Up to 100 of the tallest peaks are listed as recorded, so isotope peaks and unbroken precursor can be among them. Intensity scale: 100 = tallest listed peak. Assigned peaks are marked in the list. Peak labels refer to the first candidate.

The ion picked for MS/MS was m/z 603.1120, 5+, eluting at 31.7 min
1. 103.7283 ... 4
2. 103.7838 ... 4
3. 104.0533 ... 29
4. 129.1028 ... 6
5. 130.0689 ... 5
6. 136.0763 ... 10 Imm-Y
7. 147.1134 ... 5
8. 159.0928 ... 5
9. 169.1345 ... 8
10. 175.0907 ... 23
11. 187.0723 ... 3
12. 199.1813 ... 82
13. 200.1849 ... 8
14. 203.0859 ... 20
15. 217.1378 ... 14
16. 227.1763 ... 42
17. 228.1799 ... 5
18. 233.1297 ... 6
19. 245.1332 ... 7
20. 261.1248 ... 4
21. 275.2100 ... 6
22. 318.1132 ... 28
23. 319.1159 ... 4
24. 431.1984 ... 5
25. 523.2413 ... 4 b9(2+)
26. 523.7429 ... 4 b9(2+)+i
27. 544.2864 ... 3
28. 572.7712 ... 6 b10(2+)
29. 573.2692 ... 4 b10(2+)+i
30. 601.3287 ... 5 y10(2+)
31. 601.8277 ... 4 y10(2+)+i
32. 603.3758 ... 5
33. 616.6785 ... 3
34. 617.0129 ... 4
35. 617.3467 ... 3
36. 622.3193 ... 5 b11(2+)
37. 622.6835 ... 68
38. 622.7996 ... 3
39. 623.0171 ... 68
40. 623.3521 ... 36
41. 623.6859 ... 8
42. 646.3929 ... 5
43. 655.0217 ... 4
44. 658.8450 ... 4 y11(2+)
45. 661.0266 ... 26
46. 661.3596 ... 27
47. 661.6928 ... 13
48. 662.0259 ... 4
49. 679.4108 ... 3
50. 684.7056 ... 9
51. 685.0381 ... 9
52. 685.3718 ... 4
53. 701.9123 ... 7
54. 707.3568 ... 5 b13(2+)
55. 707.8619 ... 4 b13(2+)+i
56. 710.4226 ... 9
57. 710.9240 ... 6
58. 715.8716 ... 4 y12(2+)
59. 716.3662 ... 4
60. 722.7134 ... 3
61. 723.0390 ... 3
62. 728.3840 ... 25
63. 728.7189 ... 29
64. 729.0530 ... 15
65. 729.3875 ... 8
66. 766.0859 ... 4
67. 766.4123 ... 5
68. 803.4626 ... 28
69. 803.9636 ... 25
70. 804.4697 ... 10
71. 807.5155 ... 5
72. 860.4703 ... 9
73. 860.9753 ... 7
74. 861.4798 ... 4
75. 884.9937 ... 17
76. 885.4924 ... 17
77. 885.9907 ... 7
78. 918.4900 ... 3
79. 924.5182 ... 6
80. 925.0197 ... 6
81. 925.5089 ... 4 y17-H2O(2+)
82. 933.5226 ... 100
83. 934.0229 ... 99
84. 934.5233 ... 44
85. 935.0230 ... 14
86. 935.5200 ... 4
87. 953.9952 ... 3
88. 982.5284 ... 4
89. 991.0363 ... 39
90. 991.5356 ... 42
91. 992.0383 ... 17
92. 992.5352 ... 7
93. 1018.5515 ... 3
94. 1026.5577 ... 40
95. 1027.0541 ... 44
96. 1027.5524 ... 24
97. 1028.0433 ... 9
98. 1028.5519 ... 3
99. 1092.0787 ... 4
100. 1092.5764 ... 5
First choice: ALDDLHQHDVVIGPANDGGYYLIGFRR - fairly high
Modified residues: none
Monoisotopic mass: 3010.5050 Da
Bond coverage: 7 of 26
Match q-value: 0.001
Species: Nitratidesulfovibrio vulgaris
Observed mass: 3010.524 Da

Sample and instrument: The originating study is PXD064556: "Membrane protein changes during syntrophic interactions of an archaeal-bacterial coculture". The study's record names Nitratidesulfovibrio vulgaris str. Hildenborough and Methanococcus maripaludis S2. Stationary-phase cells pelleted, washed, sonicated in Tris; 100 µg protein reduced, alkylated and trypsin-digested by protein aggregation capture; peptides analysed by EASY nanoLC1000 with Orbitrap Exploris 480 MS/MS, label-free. Sample details: material: whole cells; medium: CCMA medium, anaerobic, 37 °C; time: stationary phase. Proteins were digested with trypsin. Fragmentation was carried out by HCD, with Orbitrap Exploris 480 as the instrument.